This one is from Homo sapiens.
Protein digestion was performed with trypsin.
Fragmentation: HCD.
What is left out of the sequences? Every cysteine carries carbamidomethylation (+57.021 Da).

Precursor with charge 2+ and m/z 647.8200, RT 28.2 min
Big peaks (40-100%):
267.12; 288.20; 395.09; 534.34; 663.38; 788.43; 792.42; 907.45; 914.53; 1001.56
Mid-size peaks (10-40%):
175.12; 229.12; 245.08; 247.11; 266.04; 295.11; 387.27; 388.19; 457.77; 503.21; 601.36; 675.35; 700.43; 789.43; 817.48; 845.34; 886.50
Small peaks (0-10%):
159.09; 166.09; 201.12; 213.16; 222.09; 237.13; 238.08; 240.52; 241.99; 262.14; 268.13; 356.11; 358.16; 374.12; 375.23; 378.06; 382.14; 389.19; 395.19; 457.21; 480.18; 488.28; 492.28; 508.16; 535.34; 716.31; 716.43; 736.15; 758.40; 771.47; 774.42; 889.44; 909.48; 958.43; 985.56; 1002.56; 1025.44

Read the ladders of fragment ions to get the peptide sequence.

The precursor, m/z 647.8200 with charge state 2+, has neutral mass 1293.625 Da.

y ladder from the C-terminus, baseline water + proton = 19.018:
y1 175.12: +156.10 = R
y2 288.20: +113.08 = L/I
y3 387.27: +99.07 = V
y4 534.34: +147.07 = F
y5 663.38: +129.04 = E
y6 792.42: +129.04 = E
y7 907.45: +115.03 = D
Interval from the last y ion to the full peptide (MH+): 387.18 = a gap that this step does not resolve

Starting from a proton (1.007), the b series reads from the N-terminus:
b(n) 388.19: +387.18 = a gap that this step does not resolve
b(n) 503.21: +115.02 = D

Combined: {387.18}DEEFVLR. These steps give only the mass of each gap. I and L are not distinguished.

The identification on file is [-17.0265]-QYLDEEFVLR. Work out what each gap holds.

387.18 Da is [-17.0265]-QYL, whose residues add up to 387.179.
Whole peptide: calculated 1293.624 Da, measured 1293.625.

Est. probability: 0.99
Annotated peaks: 907.45 [y7], 288.20 [y2], 663.38 [y5], 534.34 [y4], 792.42 [y6], 175.12 [y1], 387.27 [y3], 503.21 [b4], 388.19 [b3], 247.11 [a2], 889.44 [y7-H2O], 774.42 [y6-H2O], 358.16 [internal-LDE], 356.11 [internal-DEE-H2O], 374.12 [internal-DEE]